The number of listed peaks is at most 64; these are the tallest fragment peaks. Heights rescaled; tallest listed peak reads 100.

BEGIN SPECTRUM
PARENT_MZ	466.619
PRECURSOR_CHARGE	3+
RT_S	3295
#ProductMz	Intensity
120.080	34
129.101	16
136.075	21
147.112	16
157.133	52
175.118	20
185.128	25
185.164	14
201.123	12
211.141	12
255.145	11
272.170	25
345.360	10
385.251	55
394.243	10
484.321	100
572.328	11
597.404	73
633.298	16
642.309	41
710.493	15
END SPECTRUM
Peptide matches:
1. ALLSSSEILVLPR - almost certain, 99%
Molecular formula: C63H112N16O19; Calculated monoisotopic mass: 1396.8290 Da; Bonds covered: 7 of 12; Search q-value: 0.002; From protein: NUP160 middle TPR domain-containing protein (npp-6, Q8T8M4); Species: Caenorhabditis elegans; Residues the ladder does not order: A1-L2, L3-E7
Fragment ions:
157.13,a2
175.12,y1
185.13,b2
201.12,int(LS)
211.14,int(LP)
255.15,y2-NH3
272.17,y2
385.25,y3
484.32,y4
597.40,y5
710.49,y6

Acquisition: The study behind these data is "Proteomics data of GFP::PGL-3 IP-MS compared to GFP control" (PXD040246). The specimen is from Caenorhabditis elegans. Sample details: material: embryos; treatment: heat stress (26 °C); extract: GFP-Trap immunoprecipitation. Proteolysis was carried out with trypsin. The measurements used Orbitrap Exploris 480 as the mass spectrometer and HCD for fragmentation.